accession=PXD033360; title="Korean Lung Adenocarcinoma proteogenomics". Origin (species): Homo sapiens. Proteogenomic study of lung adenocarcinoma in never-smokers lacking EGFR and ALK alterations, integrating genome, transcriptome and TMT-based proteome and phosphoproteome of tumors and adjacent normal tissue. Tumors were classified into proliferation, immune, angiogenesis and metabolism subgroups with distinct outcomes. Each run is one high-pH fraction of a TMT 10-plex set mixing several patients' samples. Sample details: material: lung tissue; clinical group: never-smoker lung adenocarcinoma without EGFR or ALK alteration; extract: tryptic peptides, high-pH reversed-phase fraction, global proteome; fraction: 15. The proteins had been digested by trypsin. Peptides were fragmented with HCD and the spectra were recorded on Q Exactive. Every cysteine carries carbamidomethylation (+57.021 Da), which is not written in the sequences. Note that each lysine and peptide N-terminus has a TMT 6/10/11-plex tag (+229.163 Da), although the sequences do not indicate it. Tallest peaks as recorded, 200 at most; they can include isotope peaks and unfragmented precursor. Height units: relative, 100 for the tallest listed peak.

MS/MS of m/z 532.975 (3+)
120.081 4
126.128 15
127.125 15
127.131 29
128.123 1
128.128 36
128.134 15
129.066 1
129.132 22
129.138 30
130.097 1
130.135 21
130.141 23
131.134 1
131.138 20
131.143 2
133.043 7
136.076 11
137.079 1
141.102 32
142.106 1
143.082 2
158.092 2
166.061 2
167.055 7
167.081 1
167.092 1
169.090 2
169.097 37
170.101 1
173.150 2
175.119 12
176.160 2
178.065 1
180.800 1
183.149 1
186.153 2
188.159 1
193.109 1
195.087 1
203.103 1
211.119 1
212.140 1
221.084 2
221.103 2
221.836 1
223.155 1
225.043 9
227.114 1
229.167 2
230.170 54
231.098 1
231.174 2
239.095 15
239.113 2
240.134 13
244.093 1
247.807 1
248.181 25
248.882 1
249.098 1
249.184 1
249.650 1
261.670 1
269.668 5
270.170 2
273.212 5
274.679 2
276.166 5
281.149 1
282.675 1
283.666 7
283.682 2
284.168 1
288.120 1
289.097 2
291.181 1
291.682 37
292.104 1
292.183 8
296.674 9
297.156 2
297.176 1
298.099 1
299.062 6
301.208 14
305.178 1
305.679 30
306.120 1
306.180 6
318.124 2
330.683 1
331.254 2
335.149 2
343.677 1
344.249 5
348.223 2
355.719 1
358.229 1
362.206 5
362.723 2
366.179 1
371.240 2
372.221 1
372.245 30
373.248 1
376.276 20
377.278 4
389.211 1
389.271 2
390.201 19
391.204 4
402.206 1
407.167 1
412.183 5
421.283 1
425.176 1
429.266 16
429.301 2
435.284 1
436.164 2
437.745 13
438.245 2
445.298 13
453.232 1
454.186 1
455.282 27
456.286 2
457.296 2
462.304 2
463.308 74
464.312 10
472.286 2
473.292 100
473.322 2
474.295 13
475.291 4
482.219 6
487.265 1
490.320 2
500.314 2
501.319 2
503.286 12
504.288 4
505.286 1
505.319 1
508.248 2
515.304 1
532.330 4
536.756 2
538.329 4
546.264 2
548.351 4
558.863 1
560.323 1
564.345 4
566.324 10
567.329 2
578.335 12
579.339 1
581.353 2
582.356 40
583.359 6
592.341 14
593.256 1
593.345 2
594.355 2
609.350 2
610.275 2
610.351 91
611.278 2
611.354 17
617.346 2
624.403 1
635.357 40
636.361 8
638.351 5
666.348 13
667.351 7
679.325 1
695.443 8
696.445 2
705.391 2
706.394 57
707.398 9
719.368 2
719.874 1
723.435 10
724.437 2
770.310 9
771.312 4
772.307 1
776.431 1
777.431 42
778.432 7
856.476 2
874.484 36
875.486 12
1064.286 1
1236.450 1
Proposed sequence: AATHIPAAGDSK [secure]
Chemical formula: C64[13C]8H119N17[15N]2O21
Bond coverage: 11 of 11
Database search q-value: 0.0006
Organism: Homo sapiens
Precursor neutral mass: 1595.903 Da
Order taken from the database: none
Peaks accounted for: y1 at 376.276; y2 at 463.308; y3 at 578.335; y4 at 635.357; y5 at 706.394; y6 at 777.431; y7 at 874.484; y7++ at 437.745; b1 at 301.208; b2 at 372.245; b3 at 473.292; b4 at 610.351; b4++ at 305.679; b5 at 723.435; y2-H2O++ at 223.155; y3-H2O at 560.323; y4-H2O at 617.346; y7-H2O at 856.476; b3-H2O at 455.282; b4-H2O at 592.341; b4-H2O++ at 296.674; a1 at 273.212; a2 at 344.249; a3 at 445.298; a4 at 582.356; a5 at 695.443; int(AG) at 129.066; int(PA-CO) at 141.102; int(AA) at 143.082; int(PA) at 169.097; int(TH-CO) at 211.119; int(TH-H2O) at 221.103; int(TH) at 239.113; int(PAA) at 240.134; int(AGD) at 244.093; int(PAAG) at 297.156; int(PAAGD) at 412.183; intact tag at 230.170; tag reporter at 126.128; tag reporter at 127.125; tag reporter at 127.131; tag reporter at 128.123; tag reporter at 128.128; tag reporter at 128.134; tag reporter at 129.132; tag reporter at 129.138; tag reporter at 130.135; tag reporter at 130.141; tag reporter at 131.134; tag reporter at 131.138; tag reporter at 131.143; int(PA-CO) isotope at 142.106; int(PA) isotope at 170.101; intact tag isotope at 231.174; b4-H2O++ isotope at 297.176; b4++ isotope at 306.180; b2 isotope at 373.248; y1 isotope at 377.278; y7++ isotope at 438.245; b3-H2O isotope at 456.286; y2 isotope at 464.312; b3 isotope at 474.295; y3 isotope at 579.339; a4 isotope at 583.359; b4-H2O isotope at 593.345; b4 isotope at 611.354; y4 isotope at 636.361; a5 isotope at 696.445; y5 isotope at 707.398; b5 isotope at 724.437; y6 isotope at 778.432; y7 isotope at 875.486
Probable second peptide in the scan: CLYHTEGEHCQFCR, 4+, precursor 532.23. Ions: y1 at 175.119; y2 at 335.149; y3 at 482.219; b2 at 503.286; y4 at 610.275; b3 at 666.348; y5 at 770.310